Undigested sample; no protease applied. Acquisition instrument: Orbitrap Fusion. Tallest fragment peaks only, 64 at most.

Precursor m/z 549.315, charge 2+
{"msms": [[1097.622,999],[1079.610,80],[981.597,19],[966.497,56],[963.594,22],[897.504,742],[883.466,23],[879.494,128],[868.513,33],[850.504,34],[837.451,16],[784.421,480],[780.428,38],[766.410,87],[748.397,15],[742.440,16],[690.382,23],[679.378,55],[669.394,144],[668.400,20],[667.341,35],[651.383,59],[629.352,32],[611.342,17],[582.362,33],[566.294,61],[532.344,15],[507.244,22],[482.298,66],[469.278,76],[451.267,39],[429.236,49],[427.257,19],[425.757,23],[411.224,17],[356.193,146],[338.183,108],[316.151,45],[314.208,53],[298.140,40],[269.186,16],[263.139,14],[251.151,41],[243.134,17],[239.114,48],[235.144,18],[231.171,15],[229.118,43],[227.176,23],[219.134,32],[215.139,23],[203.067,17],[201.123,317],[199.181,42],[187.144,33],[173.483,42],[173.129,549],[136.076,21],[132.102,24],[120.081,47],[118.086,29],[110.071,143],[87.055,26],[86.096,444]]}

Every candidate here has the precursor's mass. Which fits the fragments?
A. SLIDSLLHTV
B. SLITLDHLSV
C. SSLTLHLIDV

A - SLIDSLLHTV. Tally of matched b and y ions: 14 for A, 6 for B and 1 for C.

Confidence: 0.99
Fragment annotation:
1097.622 p+
897.504 y8+
173.129 a2+
784.421 y7+
86.096 immonium L/I
201.123 b2+
356.193 y3+
669.394 y6+
110.071 immonium H
879.494 b8+
338.183 y3-H2O+
766.410 y7-H2O+
469.278 y4+
651.383 y6-H2O+
314.208 b3+
429.236 b4+
239.114 int. HT
316.151 int. IDS
229.118 int. ID
199.181 int. LI-CO
251.151 int. LH
298.140 int. IDS-H2O
451.267 y4-H2O+
582.362 y5+
629.352 b6+
219.134 y2+
118.086 y1+
227.176 int. LI
203.067 int. DS
411.224 b4-H2O+
611.342 b6-H2O+
742.440 b7+